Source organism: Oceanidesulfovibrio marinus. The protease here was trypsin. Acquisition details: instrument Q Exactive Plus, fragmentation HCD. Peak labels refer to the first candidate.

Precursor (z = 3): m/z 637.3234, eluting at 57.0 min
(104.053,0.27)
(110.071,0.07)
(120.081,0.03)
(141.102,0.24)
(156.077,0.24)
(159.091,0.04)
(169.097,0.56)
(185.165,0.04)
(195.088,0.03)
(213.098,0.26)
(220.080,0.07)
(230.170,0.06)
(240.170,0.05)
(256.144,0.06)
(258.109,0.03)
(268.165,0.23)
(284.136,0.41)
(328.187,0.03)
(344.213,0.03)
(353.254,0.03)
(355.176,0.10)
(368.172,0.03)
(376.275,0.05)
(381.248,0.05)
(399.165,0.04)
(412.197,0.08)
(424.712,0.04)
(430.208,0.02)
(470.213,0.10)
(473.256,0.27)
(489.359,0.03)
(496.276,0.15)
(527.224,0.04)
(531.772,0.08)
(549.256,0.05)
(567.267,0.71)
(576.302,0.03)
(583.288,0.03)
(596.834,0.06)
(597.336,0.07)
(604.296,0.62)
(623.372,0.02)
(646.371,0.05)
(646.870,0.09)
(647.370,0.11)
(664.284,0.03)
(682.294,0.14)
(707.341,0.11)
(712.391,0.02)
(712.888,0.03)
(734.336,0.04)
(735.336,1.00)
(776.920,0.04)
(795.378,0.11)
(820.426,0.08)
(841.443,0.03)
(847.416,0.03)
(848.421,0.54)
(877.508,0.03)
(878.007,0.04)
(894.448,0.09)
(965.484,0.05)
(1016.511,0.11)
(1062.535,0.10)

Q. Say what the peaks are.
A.
- y1 +H, 156.08
- y2 +G, 213.10
- y3 +A, 284.14
- y4 +W, 470.21
- y5 +P, 567.27
- y6 +D, 682.29
- y7 +L, 795.38
- y8 +V, 894.45
- y9 +A, 965.48
- y10 +P, 1062.54
- y10^2, 531.77
- b1 +[TMT6plex]-N, 344.21
- b2 +E, 473.26
- b3 +M, 604.30
- b4 +M, 735.34
- b5 +L, 848.42
- b7 +PA, 1016.51
- y2-H2O, 195.09
- y6-H2O, 664.28
- a3, 576.30
- a4, 707.34
- a5, 820.43
- PA-CO internal, 141.10
- PA internal, 169.10
- PAV internal, 268.17
- VLD internal, 328.19
- PWA internal, 355.18
- LPAV internal, 381.25
- DPW internal, 399.17
- PWAG internal, 412.20
- PAVLD internal, 496.28
- immonium M, 104.05
- immonium H, 110.07
- immonium W, 159.09
- intact tag, 230.17

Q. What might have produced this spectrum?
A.
- [TMT6plex]-NEMMLPAVLDPWAGH (99%)

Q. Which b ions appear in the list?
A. b1, b2, b3, b4, b5 and b7.